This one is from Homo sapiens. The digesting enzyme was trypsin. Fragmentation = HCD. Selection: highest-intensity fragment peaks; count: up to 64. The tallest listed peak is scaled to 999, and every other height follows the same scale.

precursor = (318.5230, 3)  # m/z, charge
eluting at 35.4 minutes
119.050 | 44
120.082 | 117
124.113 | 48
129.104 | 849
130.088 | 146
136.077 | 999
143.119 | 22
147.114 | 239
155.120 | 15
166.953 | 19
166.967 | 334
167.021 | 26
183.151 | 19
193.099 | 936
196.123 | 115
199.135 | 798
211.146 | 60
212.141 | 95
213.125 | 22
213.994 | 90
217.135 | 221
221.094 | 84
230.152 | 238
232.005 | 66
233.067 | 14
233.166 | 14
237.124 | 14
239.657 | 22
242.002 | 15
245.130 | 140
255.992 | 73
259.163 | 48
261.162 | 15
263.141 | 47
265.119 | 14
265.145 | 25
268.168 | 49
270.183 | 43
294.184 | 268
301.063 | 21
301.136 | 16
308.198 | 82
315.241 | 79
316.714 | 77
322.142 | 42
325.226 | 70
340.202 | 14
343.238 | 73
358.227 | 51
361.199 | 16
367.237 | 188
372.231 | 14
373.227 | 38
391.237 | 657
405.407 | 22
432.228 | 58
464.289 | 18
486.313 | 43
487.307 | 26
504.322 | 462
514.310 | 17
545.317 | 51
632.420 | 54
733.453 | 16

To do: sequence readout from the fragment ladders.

Precursor: m/z 318.5230; charge: 3+; neutral mass: 952.547 Da.

From a start of water plus a proton (19.018), the y ions read from the C-terminal end:
y1 147.114: +128.096 = K
y2 294.184: +147.070 = F
y3 391.237: +97.053 = P
y4 504.322: +113.085 = L/I
y5 632.420: +128.098 = K
Last y -> MH+ (whole peptide): 321.13 = a gap, not read here

In the b series, reading runs from the N-terminus and begins at a proton (1.007):
b2 221.094: +220.087 = perhaps G + Y (order unknown)
b3 322.142: +101.048 = T

These steps get as far as [gap 220.087]TKLPFK, leaving the gaps open. Mass does not tell L from I, so L stands for either.

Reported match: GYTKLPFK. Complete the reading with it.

220.087 Da is GY, whose residues add up to 220.085.
Its calculated mass is 952.538 Da, and the precursor gives 952.547.

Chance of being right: 99%
Fragment assignments:
120.082	imm(F)
129.104	y1-H2O
130.088	y1-NH3
136.077	imm(Y)
147.114	y1
183.151	int LP-CO
193.099	a2
196.123	y3++
211.146	int LP
212.141	int TK-H2O
217.135	int PF-CO
221.094	b2
230.152	int TK
237.124	int YT-CO
245.130	int PF
265.119	int YT
294.184	y2
308.198	y5-NH3++
316.714	y5++
322.142	b3
325.226	int TKL-H2O
343.238	int TKL
367.237	y6++
373.227	y3-H2O
391.237	y3
432.228	b4-H2O
486.313	y4-H2O
504.322	y4
545.317	b5-H2O
632.420	y5